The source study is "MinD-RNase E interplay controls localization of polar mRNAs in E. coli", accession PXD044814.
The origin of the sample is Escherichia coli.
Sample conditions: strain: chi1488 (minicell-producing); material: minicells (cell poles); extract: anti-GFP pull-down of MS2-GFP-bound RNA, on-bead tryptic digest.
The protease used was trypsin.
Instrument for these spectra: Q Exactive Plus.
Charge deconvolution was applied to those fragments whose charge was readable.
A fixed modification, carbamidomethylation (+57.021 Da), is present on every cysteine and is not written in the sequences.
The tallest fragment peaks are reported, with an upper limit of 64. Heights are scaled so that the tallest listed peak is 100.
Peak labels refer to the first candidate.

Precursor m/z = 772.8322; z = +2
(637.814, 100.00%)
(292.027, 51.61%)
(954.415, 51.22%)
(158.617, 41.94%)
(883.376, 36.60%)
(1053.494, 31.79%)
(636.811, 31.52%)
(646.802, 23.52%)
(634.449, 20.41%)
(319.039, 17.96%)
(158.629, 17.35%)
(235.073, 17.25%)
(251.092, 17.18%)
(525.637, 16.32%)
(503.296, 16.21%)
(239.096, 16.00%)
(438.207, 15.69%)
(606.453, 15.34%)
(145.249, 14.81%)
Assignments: 883.376 = y8 | 954.415 = y9 +A | 1053.494 = y10 +V | 235.073 = b2 +SM[Oxidation] | 646.802 = y12-H2O^2
What it could be:
- SM[Oxidation]QEVAM[Oxidation]SSQEASK (0.90)
Mods: oxidation on M2 and oxidation on M7
Calculated monoisotopic mass: 1543.6494 Da
Precursor mass error: +0.3 ppm
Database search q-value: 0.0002
Observed mass: 1543.650 Da